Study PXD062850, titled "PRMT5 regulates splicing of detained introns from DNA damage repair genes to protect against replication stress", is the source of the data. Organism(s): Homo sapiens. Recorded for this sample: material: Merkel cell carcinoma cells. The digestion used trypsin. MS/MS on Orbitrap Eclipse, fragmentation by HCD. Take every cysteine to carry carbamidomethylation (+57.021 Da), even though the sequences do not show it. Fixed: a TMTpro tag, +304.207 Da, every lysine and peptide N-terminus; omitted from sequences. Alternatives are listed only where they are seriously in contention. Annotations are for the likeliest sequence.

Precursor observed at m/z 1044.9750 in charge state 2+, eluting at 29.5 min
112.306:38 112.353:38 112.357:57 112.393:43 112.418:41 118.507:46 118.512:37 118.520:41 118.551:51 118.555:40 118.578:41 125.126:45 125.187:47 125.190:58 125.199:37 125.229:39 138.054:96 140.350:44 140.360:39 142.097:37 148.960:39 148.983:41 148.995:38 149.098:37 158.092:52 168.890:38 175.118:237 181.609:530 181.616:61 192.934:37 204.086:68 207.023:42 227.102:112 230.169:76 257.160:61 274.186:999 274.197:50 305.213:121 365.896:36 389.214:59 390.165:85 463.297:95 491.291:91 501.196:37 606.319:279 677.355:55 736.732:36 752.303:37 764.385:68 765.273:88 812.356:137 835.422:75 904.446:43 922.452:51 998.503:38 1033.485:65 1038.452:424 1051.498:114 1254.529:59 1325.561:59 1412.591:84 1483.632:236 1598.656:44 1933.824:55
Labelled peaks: 175.118 [y1]; 274.186 [y2]; 389.214 [y3]; 812.356 [y6]; 1038.452 [y8]; 1254.529 [y10]; 1325.561 [y11]; 1412.591 [y12]; 1483.632 [y13]; 1598.656 [y14]; 491.291 [b1]; 606.319 [b2]; 677.355 [b3]; 764.385 [b4]; 835.422 [b5]; 922.452 [b6]; 1051.498 [b7]; 158.092 [y1-NH3]; 257.160 [y2-NH3]; 904.446 [b6-H2O]; 1033.485 [b7-H2O]; 463.297 [a1]; 227.102 [int. EP]; 390.165 [int. PEY]; 765.273 [int. PEYMED]; 305.213 [tag ion]
Proposed peptide: WDASASEPEYMEDVR - 99%
Chemical formula: C84[13C]7H134N20[15N]2O32S; Error: -3.7 ppm; Backbone bonds with an ion: 11 of 14; Source protein: Mitofusin-1 (MFN1, Q8IWA4); Residues: 239-253; Observed mass: 2087.935 Da; Order not shown by the fragments: P8-E9, Y10-E12